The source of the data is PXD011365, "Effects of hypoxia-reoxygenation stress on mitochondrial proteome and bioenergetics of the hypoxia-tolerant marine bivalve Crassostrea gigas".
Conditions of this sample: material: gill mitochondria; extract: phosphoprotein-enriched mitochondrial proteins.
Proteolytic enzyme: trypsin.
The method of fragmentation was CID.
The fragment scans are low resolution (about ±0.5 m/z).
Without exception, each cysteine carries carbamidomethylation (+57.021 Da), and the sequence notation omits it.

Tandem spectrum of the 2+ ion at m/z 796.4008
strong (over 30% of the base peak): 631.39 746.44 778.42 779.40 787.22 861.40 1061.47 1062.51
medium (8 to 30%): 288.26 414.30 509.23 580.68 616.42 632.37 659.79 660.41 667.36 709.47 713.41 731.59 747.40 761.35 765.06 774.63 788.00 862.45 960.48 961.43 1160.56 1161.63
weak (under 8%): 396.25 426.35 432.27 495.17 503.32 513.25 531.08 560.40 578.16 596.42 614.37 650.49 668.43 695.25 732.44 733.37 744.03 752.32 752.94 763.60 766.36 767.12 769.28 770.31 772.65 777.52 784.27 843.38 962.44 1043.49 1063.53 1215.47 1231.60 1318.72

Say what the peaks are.
mz,ion
560.40,y4
631.39,y5
746.44,y6
861.40,y7
960.48,y8
1061.47,y9
580.68,y10²⁺
1231.60,y11
616.42,y11²⁺
1318.72,y12
659.79,y12²⁺
709.47,y13²⁺
752.94,y14²⁺
632.37,b7
843.38,y7-H2O
1043.49,y9-H2O
513.25,b6-H2O
713.41,b8-H2O
503.32,a6
414.30,y3-H2O or b5-H2O
1160.56,y10 or b12
787.22,parent-H2O²⁺
747.40,y6 isotope
862.45,y7 isotope
1062.51,y9 isotope

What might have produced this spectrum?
{"SSVSAVTVDDAQERK": 0.99}